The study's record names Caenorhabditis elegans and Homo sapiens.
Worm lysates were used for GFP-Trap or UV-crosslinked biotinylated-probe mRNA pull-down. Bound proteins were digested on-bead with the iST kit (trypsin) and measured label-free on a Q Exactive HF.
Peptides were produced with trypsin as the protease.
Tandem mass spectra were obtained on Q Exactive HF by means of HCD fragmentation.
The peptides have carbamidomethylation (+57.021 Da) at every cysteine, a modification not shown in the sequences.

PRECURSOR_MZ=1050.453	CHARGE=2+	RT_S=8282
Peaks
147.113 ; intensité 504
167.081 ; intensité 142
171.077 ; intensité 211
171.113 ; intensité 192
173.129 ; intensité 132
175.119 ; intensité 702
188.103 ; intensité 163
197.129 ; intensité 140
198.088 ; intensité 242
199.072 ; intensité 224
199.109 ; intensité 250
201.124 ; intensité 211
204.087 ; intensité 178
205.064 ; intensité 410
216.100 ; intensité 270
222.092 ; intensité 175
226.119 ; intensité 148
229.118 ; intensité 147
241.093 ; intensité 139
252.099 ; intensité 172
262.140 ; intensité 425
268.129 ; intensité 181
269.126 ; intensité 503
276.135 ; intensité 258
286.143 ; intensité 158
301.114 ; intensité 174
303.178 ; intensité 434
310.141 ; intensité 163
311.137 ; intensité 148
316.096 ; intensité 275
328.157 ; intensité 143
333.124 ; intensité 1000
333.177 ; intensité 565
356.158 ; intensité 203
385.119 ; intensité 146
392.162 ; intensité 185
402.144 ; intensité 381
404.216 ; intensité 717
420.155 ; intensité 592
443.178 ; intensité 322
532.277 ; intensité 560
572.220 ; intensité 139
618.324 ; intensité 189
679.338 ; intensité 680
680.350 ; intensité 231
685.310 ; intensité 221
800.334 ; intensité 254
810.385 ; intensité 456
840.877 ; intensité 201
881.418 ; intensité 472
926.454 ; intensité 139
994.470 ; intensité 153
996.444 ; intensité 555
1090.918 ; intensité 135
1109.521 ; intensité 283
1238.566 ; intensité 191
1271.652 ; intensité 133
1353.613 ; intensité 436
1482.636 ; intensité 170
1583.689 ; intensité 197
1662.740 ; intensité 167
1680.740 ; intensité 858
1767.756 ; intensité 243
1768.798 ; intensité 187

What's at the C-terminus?
K = lysine.

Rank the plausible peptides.
M[Oxidation]GQSPTEDELDAMFQAADK (prob. 0.99)

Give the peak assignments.
147.113 y1; 262.140 y2; 333.177 y3; 404.216 y4; 532.277 y5; 679.338 y6; 810.385 y7; 881.418 y8; 996.444 y9; 1109.521 y10; 1238.566 y11; 1353.613 y12; 1482.636 y13; 1583.689 y14; 1680.740 y15; 840.877 y15^2+; 1767.756 y16; 205.064 b2; 333.124 b3; 420.155 b4; 1662.740 y15-H2O; 269.126 b3-CH4SO; 316.096 b3-NH3; 356.158 b4-CH4SO; 402.144 b4-H2O; 392.162 a4; 171.113 internal PT-CO; 188.103 internal QS-CO; 198.088 internal QS-H2O; 199.109 internal PT; 201.124 internal LD-CO; 216.100 internal QS; 229.118 internal LD; 276.135 internal FQ; 443.178 internal PTED; 572.220 internal PTEDE

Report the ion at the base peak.
At m/z 333.124 the ion is b3, which denotes the first 3 residues (MGQ), charge 1+.

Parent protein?
EF-hand domain-containing protein (cal-5, Q18136, Caenorhabditis elegans), residues 50 to 68.

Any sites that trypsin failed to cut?
It has none.